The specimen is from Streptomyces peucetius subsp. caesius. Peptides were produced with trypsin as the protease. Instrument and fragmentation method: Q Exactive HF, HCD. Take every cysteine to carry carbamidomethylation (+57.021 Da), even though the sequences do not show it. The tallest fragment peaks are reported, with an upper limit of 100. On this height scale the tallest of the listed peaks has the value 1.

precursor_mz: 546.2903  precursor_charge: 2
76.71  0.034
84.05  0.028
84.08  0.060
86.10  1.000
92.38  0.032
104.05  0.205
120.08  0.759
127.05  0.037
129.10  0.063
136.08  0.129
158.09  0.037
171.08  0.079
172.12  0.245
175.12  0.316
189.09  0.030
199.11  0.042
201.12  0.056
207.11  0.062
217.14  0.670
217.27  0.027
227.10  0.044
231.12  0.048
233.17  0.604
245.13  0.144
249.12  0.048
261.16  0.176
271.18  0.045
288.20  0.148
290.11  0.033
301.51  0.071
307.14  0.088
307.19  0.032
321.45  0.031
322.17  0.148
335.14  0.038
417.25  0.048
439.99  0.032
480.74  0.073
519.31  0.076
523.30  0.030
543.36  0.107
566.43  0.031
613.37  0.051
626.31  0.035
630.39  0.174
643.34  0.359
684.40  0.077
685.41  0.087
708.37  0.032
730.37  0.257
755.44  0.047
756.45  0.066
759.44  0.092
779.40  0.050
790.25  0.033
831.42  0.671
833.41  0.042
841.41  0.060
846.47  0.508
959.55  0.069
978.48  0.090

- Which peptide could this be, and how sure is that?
  IFTSPEELR [confident]

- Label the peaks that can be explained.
  84.05 (imm(E-H2O)), 86.10 (imm(L/I)), 120.08 (imm(F)), 158.09 (y1-NH3), 171.08 (TS-H2O internal), 175.12 (y1), 189.09 (TS internal), 199.11 (PE-CO internal), 227.10 (PE internal), 233.17 (a2), 249.12 (FT internal), 261.16 (b2), 271.18 (y2-NH3), 288.20 (y2), 322.17 (y5²⁺), 417.25 (y3), 480.74 (y8-H2O²⁺), 626.31 (y5-NH3), 643.34 (y5), 730.37 (y6), 831.42 (y7)
Apparently also in the isolation window: MLSESGVVLR (2+, m/z 545.80): 245.13 (b2), 543.36 (y5), 630.39 (y6), 846.47 (y8), 959.55 (y9)